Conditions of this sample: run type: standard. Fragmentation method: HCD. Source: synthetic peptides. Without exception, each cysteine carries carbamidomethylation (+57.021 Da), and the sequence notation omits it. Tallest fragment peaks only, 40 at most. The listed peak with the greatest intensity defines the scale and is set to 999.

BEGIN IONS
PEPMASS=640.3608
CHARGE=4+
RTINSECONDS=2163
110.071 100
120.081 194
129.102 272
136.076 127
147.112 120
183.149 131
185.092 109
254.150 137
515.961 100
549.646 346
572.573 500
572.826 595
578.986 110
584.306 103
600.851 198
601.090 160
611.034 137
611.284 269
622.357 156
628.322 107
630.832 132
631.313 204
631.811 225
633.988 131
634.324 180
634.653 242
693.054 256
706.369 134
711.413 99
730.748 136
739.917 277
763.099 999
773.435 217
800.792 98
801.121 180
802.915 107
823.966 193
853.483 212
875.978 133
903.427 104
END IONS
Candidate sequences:
#1 GTLPLNVIQMSQQKPLPRERPR | 0.60
Identified fragments: 254.150 (b3-H2O) | 572.573 (y19++++) | 572.826 (y19++++ 13C) | 600.851 (y20++++) | 693.054 (y17+++) | 730.748 (y18+++) | 763.099 (b20+++) | 800.792 (y20+++) | 801.121 (y20+++ 13C) | 853.483 (precursor+++) | 875.978 (y14++)